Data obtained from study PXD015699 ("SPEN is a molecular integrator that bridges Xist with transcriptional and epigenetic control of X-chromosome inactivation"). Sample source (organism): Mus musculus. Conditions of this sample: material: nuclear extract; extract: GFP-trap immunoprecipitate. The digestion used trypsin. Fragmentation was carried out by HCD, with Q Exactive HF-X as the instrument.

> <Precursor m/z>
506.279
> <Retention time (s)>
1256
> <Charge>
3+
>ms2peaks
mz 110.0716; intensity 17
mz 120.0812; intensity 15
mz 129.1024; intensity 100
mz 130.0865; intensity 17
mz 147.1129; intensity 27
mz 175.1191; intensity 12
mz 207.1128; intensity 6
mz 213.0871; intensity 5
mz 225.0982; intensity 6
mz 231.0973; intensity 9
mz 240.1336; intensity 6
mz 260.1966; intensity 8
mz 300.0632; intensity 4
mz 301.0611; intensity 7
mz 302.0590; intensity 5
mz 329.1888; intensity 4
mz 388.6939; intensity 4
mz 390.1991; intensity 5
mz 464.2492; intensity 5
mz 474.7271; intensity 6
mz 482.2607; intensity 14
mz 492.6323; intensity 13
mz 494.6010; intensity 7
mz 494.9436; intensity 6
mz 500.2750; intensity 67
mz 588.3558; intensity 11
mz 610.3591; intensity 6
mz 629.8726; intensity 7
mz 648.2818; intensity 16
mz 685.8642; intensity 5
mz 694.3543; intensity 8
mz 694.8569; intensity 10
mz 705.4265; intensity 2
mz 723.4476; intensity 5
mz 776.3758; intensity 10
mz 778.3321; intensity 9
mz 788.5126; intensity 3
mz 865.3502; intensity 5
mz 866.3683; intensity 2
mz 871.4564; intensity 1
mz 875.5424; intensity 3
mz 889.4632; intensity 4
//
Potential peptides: {"EEKLKIKEENEK": "near certain"}
Mods: none
Calculated monoisotopic mass: 1515.8144 Da
Intensity explained: 62%
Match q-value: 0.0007
From protein: DNA topoisomerase 1 (Top1, Q04750)
Protein positions: 324-335
Species: Mus musculus
Measured neutral mass: 1515.815 Da
Order not shown by the fragments: K3-L4, N10-E11
Peaks accounted for: y1-18 at 129.1024, y1-17 at 130.0865, y1 at 147.1129, a2 at 231.0973, y6(2+) at 388.6939, y3 at 390.1991, b4-18 at 482.2607, b4 at 500.2750, b5-18 at 610.3591, y10(2+) at 629.8726, y5 at 648.2818, b11(2+) at 685.8642, b6-18 at 723.4476, y6 at 776.3758, y7-18 at 871.4564, y7 at 889.4632